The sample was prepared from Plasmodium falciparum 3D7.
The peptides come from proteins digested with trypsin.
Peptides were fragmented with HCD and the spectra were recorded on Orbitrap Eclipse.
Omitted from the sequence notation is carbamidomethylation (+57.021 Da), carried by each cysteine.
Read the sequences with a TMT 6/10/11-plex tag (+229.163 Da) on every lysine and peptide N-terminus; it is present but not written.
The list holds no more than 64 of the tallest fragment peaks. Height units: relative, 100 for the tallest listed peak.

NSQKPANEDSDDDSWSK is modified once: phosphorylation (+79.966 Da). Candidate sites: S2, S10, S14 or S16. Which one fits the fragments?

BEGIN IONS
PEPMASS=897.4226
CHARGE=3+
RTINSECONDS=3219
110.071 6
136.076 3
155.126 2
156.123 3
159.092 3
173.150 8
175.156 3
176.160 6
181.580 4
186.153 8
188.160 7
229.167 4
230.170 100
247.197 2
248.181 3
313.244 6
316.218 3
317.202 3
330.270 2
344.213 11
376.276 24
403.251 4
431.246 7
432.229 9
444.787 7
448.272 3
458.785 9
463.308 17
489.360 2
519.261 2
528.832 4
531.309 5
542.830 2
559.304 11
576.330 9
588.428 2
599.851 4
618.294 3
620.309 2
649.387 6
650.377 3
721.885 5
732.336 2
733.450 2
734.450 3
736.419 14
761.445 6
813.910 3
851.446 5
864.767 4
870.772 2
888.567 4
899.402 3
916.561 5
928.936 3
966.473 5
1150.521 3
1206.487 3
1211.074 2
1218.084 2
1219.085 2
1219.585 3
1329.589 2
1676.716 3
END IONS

The peptide is NSQKPANEDS[Phospho]DDDSWSK, with the modification on S10. ion(s): y4+ at 736.419, y5+ at 851.446 and y6+ at 966.473 | fits: S10 | does not fit: S14. The signal assigned to y2+ at 463.308, y3+ at 649.387 and y4+ at 736.419 is compatible with S10 and not with S16. With the modification on S10 there is a fit to b2+ at 431.246, b4++ at 458.785 and b3+ at 559.304; with it on S2 there is not.

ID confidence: very strong
Ions assigned:
mz,ion
159.092,immonium W
230.170,whole tag
316.218,a1+
344.213,b1+
376.276,y1+
403.251,a2+
431.246,b2+
458.785,b4++
463.308,y2+
531.309,a3+
542.830,b6++
559.304,b3+
599.851,b7++
649.387,y3+
721.885,b9++
736.419,y4+
813.910,b11-H3PO4++
851.446,y5+
864.767,precursor-H3PO4+++
888.567,a4+
916.561,b4+
928.936,b13-H3PO4++
966.473,y6+
1150.521,y8-H3PO4+
1676.716,y13-H3PO4+